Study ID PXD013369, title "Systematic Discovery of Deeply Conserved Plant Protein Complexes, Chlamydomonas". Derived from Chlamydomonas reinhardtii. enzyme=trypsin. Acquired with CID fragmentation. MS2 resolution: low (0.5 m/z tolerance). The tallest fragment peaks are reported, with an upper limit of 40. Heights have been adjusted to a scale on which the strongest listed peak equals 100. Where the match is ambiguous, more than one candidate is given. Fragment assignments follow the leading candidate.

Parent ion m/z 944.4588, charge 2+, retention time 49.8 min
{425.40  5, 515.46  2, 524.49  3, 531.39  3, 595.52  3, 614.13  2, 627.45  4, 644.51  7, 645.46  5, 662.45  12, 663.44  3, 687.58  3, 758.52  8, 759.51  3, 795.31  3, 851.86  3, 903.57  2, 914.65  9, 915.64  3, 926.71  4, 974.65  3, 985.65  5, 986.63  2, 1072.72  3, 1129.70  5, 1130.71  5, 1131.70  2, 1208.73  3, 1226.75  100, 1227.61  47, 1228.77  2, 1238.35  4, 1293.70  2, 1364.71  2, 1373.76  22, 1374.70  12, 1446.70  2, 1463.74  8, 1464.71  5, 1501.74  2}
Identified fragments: {"y3+ +YDK": 425.40, "y4+ +V": 524.49, "y5+ +A": 595.52, "y6+ +Y": 758.52, "y8+ +GV": 914.65, "y9+ +A": 985.65, "y10+ +S": 1072.72, "y11+ +G": 1129.70, "y12+ +P": 1226.75, "y12++": 614.13, "y13+ +F": 1373.76, "y13++": 687.58, "b5+": 515.46, "b6+ +F": 662.45, "b7+ +P": 759.51, "b9+ +GS": 903.57, "b10+ +A": 974.65, "b12+ +GV": 1130.71, "b13+ +Y": 1293.70, "b14+ +A": 1364.71, "b15+ +V": 1463.74, "y12-H2O+": 1208.73, "b6-H2O+": 644.51, "b6+ 13C": 663.44, "y8+ 13C": 915.64, "y9+ 13C": 986.63, "b12+ 13C": 1131.70, "y12+ 13C": 1227.61, "y13+ 13C": 1374.70, "b15+ 13C": 1464.71}
Best candidate: GELSQFPGSAGVYAVYDK
P(correct): 0.99
Alternative assignments: none close
PTMs: none
Molecular formula: C86H126N20O28
Theoretical neutral mass: 1886.9050 Da
Precursor mass error: -1.1 ppm
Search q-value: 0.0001
Protein's organism: Chlamydomonas reinhardtii
Neutral mass: 1886.903 Da